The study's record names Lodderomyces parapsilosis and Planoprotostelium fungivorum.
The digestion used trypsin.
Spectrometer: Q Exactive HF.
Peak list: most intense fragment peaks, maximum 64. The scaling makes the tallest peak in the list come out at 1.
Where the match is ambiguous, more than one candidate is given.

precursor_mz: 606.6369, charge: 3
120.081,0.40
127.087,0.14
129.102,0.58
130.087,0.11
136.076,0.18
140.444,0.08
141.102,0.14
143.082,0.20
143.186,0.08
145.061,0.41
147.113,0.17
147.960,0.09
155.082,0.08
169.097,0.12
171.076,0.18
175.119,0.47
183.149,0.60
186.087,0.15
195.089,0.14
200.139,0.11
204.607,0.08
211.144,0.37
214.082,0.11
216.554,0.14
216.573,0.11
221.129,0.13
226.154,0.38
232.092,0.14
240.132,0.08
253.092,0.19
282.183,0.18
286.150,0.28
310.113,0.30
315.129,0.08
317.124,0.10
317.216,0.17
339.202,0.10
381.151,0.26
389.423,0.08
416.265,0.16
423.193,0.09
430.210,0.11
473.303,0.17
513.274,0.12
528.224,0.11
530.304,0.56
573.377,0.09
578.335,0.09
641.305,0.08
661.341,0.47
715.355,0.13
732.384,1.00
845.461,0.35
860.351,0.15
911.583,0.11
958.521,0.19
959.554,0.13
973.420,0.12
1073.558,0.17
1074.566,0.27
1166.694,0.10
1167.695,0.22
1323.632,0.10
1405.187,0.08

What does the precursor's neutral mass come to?
Neutral mass: 1816.889 Da; formula: (m/z − 1.00728) × 3.

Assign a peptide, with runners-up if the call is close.
* SGSTFAGHDLIAMNIQR: 99%

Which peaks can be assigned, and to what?
| m/z | ion |
|---|---|
| 175.119 | y1 |
| 416.265 | y3 |
| 530.304 | y4 |
| 661.341 | y5 |
| 732.384 | y6 |
| 845.461 | y7 |
| 1073.558 | y9 |
| 145.061 | b2 |
| 232.092 | b3 |
| 860.351 | b9 |
| 973.420 | b10 |
| 286.150 | y2-NH3 |
| 513.274 | y4-NH3 |
| 715.355 | y6-NH3 |
| 214.082 | b3-H2O |
| 315.129 | b4-H2O |
| 310.113 | int GHD |
| 317.124 | int AMN |
| 381.151 | int AGHD |
| 430.210 | int IAMN |
| 120.081 | immonium F |

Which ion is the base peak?
Peak m/z 732.384 -> y6: the last 6 residues (AMNIQR), charge 1+.

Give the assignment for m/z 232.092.
The peak at m/z 232.092 is assigned to b3, which represents the first 3 residues (SGS), charge 1+.

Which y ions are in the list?
y1, y3, y4, y5, y6, y7 and y9.